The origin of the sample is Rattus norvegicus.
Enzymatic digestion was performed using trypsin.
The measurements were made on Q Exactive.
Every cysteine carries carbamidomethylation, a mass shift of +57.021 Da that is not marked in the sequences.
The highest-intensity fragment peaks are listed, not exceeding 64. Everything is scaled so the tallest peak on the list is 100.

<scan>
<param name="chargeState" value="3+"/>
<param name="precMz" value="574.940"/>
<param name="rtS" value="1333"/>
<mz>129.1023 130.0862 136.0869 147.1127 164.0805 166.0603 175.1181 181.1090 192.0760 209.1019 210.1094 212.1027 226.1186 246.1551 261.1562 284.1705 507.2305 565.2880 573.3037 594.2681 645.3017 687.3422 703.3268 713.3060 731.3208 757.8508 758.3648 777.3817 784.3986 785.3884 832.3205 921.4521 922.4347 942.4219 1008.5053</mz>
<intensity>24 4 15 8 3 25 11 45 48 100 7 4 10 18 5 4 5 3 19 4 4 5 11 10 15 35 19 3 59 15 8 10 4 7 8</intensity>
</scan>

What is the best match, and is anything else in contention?
AHPQGSHSHPNPTEAR (99%)

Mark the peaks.
b2 209.10; y7 784.40; a2 181.11; y14^2+ 757.85; y5 573.30; y2 246.16; y1 175.12; y8 921.45; PQ internal 226.12; y9 1008.51; PQGSH internal 507.23; y6 687.34; PN internal 212.10; y12^2+ 645.30